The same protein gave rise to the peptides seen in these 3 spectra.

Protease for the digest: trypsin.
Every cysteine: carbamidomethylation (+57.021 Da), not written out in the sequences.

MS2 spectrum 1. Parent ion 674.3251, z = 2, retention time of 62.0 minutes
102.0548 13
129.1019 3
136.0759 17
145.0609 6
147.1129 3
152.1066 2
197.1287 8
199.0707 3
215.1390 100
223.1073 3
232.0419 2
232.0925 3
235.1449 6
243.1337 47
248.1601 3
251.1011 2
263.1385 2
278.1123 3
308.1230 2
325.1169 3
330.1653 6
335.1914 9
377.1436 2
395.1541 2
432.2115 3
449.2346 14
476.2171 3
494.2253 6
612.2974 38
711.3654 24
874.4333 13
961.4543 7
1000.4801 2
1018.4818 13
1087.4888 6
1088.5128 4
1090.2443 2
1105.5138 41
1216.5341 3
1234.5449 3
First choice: LESGSYVYNSTK [99%]
Peak annotations:
102.05,imm(E)
129.10,y1-H2O
136.08,imm(Y)
145.06,int(SG)
147.11,y1
215.14,a2
223.11,int(SY-CO)
232.09,int(SGS)
235.14,int(YV-CO)
243.13,b2
248.16,y2
251.10,int(SY)
263.14,int(YV)
278.11,int(YN)
308.12,int(GSY)
330.17,b3
335.19,y3
395.15,int(SGSY)
432.21,y4-NH3
449.23,y4
612.30,y5
711.37,y6
874.43,y7
961.45,y8
1000.48,y9-H2O
1018.48,y9
1105.51,y10
1234.54,y11

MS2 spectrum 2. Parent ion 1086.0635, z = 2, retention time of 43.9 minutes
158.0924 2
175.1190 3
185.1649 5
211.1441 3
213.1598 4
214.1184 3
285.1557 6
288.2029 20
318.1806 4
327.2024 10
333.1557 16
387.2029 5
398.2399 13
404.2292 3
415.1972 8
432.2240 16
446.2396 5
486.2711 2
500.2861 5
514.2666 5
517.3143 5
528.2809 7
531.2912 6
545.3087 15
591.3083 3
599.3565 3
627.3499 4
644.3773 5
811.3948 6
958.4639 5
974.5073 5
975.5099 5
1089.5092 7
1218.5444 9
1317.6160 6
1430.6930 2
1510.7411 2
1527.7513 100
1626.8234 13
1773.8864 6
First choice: IVNAFVPLVEMFGYSTDLR [99%]
Peak annotations:
158.09,y1-NH3
175.12,y1
185.16,a2
211.14,int(PL)
213.16,b2
214.12,int(VN)
285.16,int(VNA)
288.20,y2
318.18,int(AFV)
327.20,b3
333.16,int(NAF)
398.24,b4
432.22,int(VNAF)
486.27,y4-H2O
517.31,a5
528.28,b5-NH3
545.31,b5
591.31,y5
627.35,b6-NH3
644.38,b6
811.39,y7
958.46,y8
1089.51,y9
1218.54,y10
1317.62,y11
1430.69,y12
1527.75,y13
1626.82,y14
1773.89,y15

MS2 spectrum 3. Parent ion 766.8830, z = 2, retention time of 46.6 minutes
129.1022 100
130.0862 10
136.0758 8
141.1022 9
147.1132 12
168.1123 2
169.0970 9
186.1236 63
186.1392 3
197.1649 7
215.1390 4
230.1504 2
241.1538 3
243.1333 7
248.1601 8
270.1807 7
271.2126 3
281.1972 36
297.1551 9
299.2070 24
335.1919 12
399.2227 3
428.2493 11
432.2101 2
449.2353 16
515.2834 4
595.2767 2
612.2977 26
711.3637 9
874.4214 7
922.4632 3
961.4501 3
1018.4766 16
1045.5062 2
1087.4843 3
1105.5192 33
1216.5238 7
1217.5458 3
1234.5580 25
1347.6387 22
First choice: GKLESGSYVYNSTK [99%]
Peak annotations:
129.10,y1-H2O
130.09,y1-NH3
136.08,imm(Y)
147.11,y1
168.11,b2-H2O
169.10,b2-NH3
186.12,b2
215.14,int(LE-CO)
230.15,y2-H2O
243.13,int(LE)
248.16,y2
271.21,a3
281.20,b3-H2O
299.21,b3
335.19,y3
428.25,b4
432.21,y4-NH3
449.24,y4
515.28,b5
595.28,y5-NH3
612.30,y5
711.36,y6
874.42,y7
1018.48,y9
1105.52,y10
1234.56,y11
1347.64,y12

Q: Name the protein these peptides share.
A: Elongation factor G (fusA, P56002, Helicobacter pylori).

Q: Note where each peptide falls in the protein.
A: GKLESGSYVYNSTK (333-346), LESGSYVYNSTK (335-346), IVNAFVPLVEMFGYSTDLR (641-659).

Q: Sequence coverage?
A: The protein has 692 residues and they cover 33 of them (5%).